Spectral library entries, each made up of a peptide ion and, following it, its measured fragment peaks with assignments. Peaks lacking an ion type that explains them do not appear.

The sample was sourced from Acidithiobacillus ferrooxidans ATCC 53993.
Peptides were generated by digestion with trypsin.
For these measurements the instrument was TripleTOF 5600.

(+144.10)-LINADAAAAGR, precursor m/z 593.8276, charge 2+
258.194 358 b1+
303.181 270 y3+
374.212 222 y4+
485.313 192 b3+
516.296 933 y6+
631.326 244 y7+
671.381 245 b5+
702.347 401 y8+
816.394 999 y9+
929.482 780 y10+
995.521 153 b10-NH3+
Estimated confidence: 99%

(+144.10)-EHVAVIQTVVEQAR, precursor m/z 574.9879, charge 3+
110.071 417 imm H
145.111 258 cleaved tag
175.117 397 y1+
229.129 188 y2-NH3+
374.216 246 y3+
383.209 261 a2+
411.212 823 b2+
503.277 398 b8-NH3++
510.287 464 b3+
581.327 999 b4+
602.326 646 y5+
680.388 489 b5+
701.408 203 y6+
802.437 539 y7+
913.471 343 y8-NH3+
930.490 264 y8+
Estimated confidence: 99%